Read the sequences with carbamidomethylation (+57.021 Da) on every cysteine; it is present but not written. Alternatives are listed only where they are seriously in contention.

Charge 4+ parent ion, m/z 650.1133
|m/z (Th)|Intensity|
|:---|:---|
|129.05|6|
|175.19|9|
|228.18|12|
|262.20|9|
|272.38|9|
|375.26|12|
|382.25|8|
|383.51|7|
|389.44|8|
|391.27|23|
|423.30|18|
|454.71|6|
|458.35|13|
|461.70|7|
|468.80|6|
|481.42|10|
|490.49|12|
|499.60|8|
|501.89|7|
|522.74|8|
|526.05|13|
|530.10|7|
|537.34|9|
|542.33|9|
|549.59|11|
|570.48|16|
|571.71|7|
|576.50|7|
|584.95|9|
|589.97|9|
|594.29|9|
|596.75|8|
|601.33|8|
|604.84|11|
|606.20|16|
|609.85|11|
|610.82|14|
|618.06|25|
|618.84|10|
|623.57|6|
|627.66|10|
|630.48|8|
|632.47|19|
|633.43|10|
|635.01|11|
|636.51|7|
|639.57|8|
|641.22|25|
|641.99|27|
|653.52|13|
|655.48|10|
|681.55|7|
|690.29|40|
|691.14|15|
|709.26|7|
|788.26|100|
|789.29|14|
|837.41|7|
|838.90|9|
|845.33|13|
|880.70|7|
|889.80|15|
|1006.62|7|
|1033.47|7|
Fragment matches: y1 +R (175.19); y2 +S (262.20); y12(2+) (641.22); y13(2+) +P (690.29); y15(2+) +PV (788.26); y16(2+) +T (838.90); b6 (653.52); b9(2+) +PAT (461.70); b10-17 (1006.62); b12-18(2+) (601.33); a1 (129.05); b12(2+) or y18-18(3+) (610.82)
Peptide call: RPEAAKPATTPVPPRKPQSASPASR - strong, 90%
Elemental formula: C112H189N37O34
Mass error: +1.7 ppm
Backbone bonds with an ion: 7 of 24
Protein's organism: Toxoplasma gondii
Precursor neutral mass: 2596.424 Da
Residues whose order the peaks leave open: R1-K6, P7-T9, P11-V12, P14-A23

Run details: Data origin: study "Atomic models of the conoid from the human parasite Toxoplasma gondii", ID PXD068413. Species of origin: Toxoplasma gondii. Proteolytic enzyme: trypsin. Spectra from Orbitrap Eclipse. The fragment scans are low resolution (about ±0.5 m/z).